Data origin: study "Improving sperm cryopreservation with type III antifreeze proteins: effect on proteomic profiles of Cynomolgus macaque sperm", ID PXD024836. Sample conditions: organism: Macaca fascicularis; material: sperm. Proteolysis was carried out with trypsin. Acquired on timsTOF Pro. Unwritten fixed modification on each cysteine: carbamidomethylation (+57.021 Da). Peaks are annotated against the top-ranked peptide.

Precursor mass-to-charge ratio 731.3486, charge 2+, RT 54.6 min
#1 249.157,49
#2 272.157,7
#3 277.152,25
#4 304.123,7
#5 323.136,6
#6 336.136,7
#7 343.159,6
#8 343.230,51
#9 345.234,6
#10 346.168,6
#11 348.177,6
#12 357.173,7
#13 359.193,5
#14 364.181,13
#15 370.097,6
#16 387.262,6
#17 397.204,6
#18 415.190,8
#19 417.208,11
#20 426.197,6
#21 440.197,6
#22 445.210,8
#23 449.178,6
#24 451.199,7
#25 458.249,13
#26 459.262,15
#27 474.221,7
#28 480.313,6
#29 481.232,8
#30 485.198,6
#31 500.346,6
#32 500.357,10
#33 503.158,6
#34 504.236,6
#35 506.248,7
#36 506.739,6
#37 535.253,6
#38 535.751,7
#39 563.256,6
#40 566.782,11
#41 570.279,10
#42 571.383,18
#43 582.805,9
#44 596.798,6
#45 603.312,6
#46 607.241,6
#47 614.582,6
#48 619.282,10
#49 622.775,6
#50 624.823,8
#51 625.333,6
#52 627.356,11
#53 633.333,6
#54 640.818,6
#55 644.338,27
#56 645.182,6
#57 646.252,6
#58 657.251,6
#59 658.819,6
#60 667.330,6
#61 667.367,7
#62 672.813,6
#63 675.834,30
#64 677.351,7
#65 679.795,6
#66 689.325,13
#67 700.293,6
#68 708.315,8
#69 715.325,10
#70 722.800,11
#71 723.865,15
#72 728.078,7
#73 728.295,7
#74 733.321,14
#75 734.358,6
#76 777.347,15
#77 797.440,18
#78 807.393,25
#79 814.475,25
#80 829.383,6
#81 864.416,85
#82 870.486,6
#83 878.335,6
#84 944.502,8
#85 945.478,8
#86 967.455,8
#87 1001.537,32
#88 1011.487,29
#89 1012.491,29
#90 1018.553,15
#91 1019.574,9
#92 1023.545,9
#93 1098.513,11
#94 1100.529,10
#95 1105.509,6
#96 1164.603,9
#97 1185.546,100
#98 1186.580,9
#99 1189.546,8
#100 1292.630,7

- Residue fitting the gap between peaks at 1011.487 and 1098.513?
  The separation is 87.026, consistent with serine (S) at residue mass 87.032.

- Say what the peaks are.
  y(3) +PVK = 343.230, y(5) +WD = 644.338, y(6) +Y = 807.393, y(7) +G = 864.416, y(8) +F = 1011.487, y(8)^2 = 506.248, y(9) +S = 1098.513, y(10) +S = 1185.546, b(2) +YI = 277.152, b(3) +S = 364.181, y(11)-H2O^2 = 640.818, b(3)-H2O = 346.168, a(2) = 249.157, y(8) M+1 = 1012.491

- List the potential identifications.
  YISSFGYWDPVK - 99%

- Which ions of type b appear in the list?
  b2 and b3.

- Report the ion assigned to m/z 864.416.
  The peak at m/z 864.416 comes from y(7), that is, the last 7 residues (GYWDPVK), charge 1+.

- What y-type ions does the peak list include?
  y3, y5, y6, y7, y8, y9 and y10.

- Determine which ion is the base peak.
  The ion y(10) gives the peak at m/z 1185.546; it corresponds to the last 10 residues (SSFGYWDPVK), charge 1+.